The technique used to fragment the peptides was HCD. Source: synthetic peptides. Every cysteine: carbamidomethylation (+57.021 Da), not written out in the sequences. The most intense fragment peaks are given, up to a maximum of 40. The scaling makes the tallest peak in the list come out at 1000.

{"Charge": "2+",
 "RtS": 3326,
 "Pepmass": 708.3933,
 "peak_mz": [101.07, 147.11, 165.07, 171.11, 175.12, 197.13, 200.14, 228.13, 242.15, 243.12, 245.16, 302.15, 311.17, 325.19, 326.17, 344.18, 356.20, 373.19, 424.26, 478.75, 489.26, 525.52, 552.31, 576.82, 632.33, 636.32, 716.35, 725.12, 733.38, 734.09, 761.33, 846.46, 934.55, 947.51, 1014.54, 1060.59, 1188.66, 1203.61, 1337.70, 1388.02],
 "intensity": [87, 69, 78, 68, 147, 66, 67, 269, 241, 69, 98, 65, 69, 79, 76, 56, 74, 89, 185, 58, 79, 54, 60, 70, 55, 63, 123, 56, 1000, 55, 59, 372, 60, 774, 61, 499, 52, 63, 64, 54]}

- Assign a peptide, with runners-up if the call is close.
  GGLQLTLPFGAWR
How sure: 99%

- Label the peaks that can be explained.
  175.12 → y1
489.26 → y4
636.32 → y5
733.38 → y6
846.46 → y7
947.51 → y8
1060.59 → y9
1188.66 → y10
228.13 → b3
356.20 → b4
344.18 → y2-NH3
716.35 → y6-NH3
552.31 → b6-H2O
200.14 → a3
171.11 → int. GL
242.15 → int. LQ
302.15 → int. PFG
373.19 → int. PFGA
101.07 → imm Q

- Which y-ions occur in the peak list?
  y1, y4, y5, y6, y7, y8, y9 and y10.

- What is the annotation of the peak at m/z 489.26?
  Assignment for m/z 489.26: y4, i.e. the last 4 residues (GAWR), charge 1+.